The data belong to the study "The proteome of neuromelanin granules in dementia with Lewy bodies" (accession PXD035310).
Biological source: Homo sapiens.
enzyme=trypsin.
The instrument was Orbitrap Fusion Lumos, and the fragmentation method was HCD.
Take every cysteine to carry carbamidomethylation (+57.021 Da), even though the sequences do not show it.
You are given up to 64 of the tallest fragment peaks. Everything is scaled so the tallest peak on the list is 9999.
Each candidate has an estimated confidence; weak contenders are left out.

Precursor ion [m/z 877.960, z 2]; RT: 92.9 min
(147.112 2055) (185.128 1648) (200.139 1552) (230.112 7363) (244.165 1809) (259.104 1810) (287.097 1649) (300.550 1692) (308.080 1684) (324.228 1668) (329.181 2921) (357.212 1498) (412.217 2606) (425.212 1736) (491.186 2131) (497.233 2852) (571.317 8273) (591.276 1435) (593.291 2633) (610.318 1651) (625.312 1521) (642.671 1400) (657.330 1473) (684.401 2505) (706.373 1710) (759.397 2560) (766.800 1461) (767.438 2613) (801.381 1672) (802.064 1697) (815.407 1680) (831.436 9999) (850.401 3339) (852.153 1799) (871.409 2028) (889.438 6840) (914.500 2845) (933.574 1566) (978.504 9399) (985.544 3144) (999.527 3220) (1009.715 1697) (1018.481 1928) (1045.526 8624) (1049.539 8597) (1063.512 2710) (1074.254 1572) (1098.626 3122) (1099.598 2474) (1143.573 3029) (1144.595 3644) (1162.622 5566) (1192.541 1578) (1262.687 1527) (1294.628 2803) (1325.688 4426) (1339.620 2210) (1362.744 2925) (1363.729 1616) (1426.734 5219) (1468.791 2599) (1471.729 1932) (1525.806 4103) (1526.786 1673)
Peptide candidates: {"TQVTYLAFPGEM(ox)LLR": "firm"}
Modifications: oxidation on M12; Elemental formula: C80H127N19O23S; Share of listed intensity explained: 44%; Backbone bonds with an ion: 7 of 14; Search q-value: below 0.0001; Source protein: Neutral amino acid transporter A (SLC1A4, P43007); Residues: 70-84; Protein's organism: Homo sapiens; Observed mass: 1753.905 Da; Order not fixed by the main ion series: T1-Q2, P9-R15
Identified fragments: 831.436 [y7]; 978.504 [y8]; 1049.539 [y9]; 1162.622 [y10]; 1325.688 [y11]; 1426.734 [y12]; 1525.806 [y13]; 230.112 [b2]; 329.181 [b3]; 593.291 [b5]; 706.373 [b6]; 767.438 [y7-CH4SO]; 914.500 [y8-CH4SO]; 985.544 [y9-CH4SO]; 1098.626 [y10-CH4SO]; 1362.744 [y12-CH4SO]; 412.217 [b4-H2O]; 759.397 [b7-H2O]; 657.330 [internal-PGEM(ox)LL]
Looks chimeric with: LPSTGEGTQFYLFENVDNAQQFK, charge 3, m/z 878.42; its peaks: 147.112 [y1]; 850.401 [y7]; 871.409 [b9]; 1018.481 [b10]; 1063.512 [y9]; 1294.628 [b12]; 1339.620 [y11]